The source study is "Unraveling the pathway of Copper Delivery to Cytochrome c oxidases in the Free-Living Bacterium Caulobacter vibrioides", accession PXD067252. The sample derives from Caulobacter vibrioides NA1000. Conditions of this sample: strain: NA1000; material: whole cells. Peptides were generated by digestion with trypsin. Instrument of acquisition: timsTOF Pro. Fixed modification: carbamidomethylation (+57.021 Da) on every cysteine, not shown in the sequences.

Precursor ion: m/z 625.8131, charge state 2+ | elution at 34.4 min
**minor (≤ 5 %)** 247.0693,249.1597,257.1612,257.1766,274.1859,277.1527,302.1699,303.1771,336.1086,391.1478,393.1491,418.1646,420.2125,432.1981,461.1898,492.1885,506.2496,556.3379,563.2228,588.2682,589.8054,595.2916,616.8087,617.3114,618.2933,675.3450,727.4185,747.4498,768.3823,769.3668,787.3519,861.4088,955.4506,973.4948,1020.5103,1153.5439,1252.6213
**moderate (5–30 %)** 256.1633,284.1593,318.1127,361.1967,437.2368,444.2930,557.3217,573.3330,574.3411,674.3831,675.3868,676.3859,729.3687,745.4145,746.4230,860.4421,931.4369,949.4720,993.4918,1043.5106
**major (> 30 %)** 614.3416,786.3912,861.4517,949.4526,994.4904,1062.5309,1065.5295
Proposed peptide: STLYGDGPVWR (99%)
Modified residues: none
Monoisotopic mass: 1249.6091 Da
Precursor error: +2.0 ppm
Matched intensity: 49%
Backbone bonds with an ion: 7 of 10
Protein: 3-deoxy-manno-octulosonate cytidylyltransferase (CCNA_03029, A0A0H3CB80)
Residues: 165-175
Protein's organism: Caulobacter vibrioides
Order taken from the database: S1-T2, P8-V9, W10-R11
Annotation:
249.16: int LY-CO
277.15: int LY
284.16: b3-H2O
302.17: b3
361.20: y2
557.32: y4
614.34: y5
616.81: p-H2O 2+
617.31: p-H2O 2+ 13C
729.37: y6
768.38: y7-H2O
769.37: y7-NH3
786.39: y7
931.44: y8-H2O
949.45: y8
1062.53: y9